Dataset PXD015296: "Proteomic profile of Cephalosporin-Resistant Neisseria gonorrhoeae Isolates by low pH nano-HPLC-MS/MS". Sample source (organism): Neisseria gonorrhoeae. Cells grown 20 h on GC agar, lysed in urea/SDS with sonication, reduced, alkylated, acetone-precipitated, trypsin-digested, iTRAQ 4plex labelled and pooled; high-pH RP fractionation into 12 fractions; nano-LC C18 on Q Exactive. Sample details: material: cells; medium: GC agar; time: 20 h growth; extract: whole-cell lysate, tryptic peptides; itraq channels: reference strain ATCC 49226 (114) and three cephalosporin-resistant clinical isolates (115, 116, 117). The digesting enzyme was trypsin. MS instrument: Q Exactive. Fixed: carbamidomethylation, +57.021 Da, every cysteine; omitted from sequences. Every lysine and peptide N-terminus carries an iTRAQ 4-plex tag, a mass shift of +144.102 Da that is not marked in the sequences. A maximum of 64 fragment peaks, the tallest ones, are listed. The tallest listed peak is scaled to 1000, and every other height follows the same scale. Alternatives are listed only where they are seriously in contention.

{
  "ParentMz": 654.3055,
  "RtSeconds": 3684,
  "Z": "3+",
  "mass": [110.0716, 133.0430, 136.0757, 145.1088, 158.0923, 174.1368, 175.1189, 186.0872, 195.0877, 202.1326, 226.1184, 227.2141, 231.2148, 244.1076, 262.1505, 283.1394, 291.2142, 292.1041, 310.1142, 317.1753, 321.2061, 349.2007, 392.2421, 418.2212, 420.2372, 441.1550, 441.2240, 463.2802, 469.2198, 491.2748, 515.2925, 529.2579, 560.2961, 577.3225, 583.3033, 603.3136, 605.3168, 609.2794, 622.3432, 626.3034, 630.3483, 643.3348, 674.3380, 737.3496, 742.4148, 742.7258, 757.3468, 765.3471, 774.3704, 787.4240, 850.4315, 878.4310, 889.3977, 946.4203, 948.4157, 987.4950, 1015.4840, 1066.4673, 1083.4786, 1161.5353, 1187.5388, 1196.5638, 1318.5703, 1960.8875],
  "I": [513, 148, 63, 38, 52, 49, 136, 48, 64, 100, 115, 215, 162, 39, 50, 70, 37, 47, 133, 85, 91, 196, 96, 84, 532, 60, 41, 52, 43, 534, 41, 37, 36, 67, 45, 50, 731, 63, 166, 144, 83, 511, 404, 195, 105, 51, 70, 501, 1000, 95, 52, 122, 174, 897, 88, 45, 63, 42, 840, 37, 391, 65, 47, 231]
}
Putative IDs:
1) GFAANCLHGDMPQGWR (very high)
PTMs: only the fixed ones
Molecular formula: C82[13C]3H125N26[15N]O23S2
Precursor mass error: -0.4 ppm
Matched intensity: 80%
Bonds covered: 13 of 15
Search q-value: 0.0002
Measured neutral mass: 1959.895 Da
Residues whose order the peaks leave open: P12-Q13, G14-W15
Annotated peaks: [(110.0716, "imm. H"), (133.0430, "imm. C(cam)"), (145.1088, "intact tag"), (158.0923, "y1-NH3"), (174.1368, "a1"), (175.1189, "y1"), (186.0872, "int AN"), (195.0877, "int HG"), (202.1326, "b1"), (226.1184, "int PQ"), (244.1076, "int GW"), (283.1394, "int PQG"), (310.1142, "int HGD"), (321.2061, "a2"), (349.2007, "b2"), (392.2421, "a3"), (418.2212, "y3"), (420.2372, "b3"), (441.1550, "int HGDM"), (463.2802, "a4"), (469.2198, "int PQGW"), (491.2748, "b4"), (529.2579, "y4-NH3"), (577.3225, "a5"), (605.3168, "b5"), (626.3034, "y5-NH3"), (643.3348, "y5"), (737.3496, "a6"), (757.3468, "y6-NH3"), (765.3471, "b6"), (774.3704, "y6"), (850.4315, "a7"), (878.4310, "b7"), (889.3977, "y7"), (946.4203, "y8"), (987.4950, "a8"), (1015.4840, "b8"), (1083.4786, "y9"), (1187.5388, "b10"), (1196.5638, "y10"), (1318.5703, "b11")]